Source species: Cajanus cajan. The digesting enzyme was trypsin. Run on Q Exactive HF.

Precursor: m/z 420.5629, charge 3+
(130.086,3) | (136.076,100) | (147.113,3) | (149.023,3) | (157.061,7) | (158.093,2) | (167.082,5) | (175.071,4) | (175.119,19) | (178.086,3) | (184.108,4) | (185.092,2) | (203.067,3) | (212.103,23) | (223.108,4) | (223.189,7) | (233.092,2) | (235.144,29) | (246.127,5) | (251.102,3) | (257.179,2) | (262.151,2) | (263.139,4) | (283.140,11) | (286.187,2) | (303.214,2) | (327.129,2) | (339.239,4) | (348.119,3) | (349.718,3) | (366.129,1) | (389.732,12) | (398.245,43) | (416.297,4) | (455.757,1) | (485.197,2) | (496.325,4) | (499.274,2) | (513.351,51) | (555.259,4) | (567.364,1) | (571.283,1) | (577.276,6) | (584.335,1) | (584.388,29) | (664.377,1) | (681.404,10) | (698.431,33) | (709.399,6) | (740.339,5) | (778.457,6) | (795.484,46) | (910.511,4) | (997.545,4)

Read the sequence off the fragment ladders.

The 3+ precursor ion, m/z 420.5629, has neutral mass 1258.667 Da.

The y ions, taken from the C-terminus, build up from water plus a proton (19.018):
y1 175.119: +156.101 = R
y2 303.214: +128.095 = K
y3 416.297: +113.083 = L/I
y4 513.351: +97.054 = P
y5 584.388: +71.037 = A
y6 698.431: +114.043 = N
y7 795.484: +97.053 = P
y8 910.511: +115.027 = D
y9 997.545: +87.034 = S
Delta mass, final y ion to intact peptide (MH+): 262.13 = a gap (could be V + Y, in either order)

These singly charged ions give only part of the sequence: [gap 262.13]SDPNAPLKR. L is written for L/I.

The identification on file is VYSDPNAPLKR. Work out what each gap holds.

VY weighs 262.132, for the gap of 262.13.
Peptide mass: 1258.667 Da (calculated).

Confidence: 0.99
Fragment matches:
136.076: immonium Y
158.093: y1-NH3
175.071: internal SD-CO
175.119: y1
184.108: internal PN-CO
203.067: internal SD
212.103: internal PN
223.108: internal YS-CO
233.092: internal YS-H2O
235.144: a2
251.102: internal YS
257.179: y4++
263.139: b2
283.140: internal PNA
286.187: y2-NH3
303.214: y2
327.129: internal DPN
339.239: internal PLK
348.119: internal YSD-H2O
349.718: y6++
366.129: internal YSD
389.732: y7-NH3++
398.245: y7++
416.297: y3
455.757: y8++
496.325: y4-NH3
499.274: y9++
513.351: y4
567.364: y5-NH3
584.388: y5
681.404: y6-NH3
698.431: y6
778.457: y7-NH3
795.484: y7
910.511: y8
997.545: y9